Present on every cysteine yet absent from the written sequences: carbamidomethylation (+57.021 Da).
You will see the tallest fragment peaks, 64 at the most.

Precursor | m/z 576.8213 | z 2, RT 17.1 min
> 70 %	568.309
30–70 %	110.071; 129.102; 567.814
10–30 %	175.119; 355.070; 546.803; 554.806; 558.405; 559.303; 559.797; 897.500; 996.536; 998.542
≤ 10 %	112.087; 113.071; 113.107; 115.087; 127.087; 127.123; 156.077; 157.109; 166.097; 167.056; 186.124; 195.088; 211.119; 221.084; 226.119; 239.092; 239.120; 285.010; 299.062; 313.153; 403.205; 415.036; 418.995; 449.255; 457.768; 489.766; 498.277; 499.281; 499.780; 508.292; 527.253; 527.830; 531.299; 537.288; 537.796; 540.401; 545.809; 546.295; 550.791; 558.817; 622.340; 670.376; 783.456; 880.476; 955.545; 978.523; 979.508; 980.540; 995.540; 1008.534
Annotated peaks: 175.12 is y1 | 403.21 is y3 | 531.30 is y4 | 457.77 is y7++ | 508.29 is y8++ | 622.34 is b5 | 978.52 is b8 | 489.77 is b8++ | 157.11 is y1-H2O | 670.38 is y5-NH3 | 783.46 is y6-NH3 | 897.50 is y7-NH3 | 449.26 is y7-NH3++ | 998.54 is y8-NH3 | 499.78 is y8-NH3++ | 211.12 is a2 | 567.81 is parent-H2O++ | 568.31 is parent-NH3++ | 110.07 is Imm-H | 112.09 is Imm-R-NH3
Call: HTNLRKNNR (99%)
Modifications: none
Elemental formula: C46H81N21O14
Monoisotopic mass: 1151.6272 Da
Intensity explained: 50%
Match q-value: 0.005
Protein: Large ribosomal subunit protein uL4 (RPL4, P36578)
Protein positions: 41-49
Precursor neutral mass: 1151.628 Da
Stretches of unproven order: N3-R5

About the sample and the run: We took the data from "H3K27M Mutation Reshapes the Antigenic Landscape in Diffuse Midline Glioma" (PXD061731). The material is from Homo sapiens. Sample conditions: strain: BT245; material: cells; genotype: H3K27M knockout (mutant H3F3A allele disrupted); health: diffuse midline glioma, H3K27-altered; treatment: untreated; medium: tumour stem medium; extract: HLA class I immunoprecipitation (W6/32). The peptides were measured without protease digestion. Mass spectrometer Orbitrap Exploris 480, fragmentation HCD.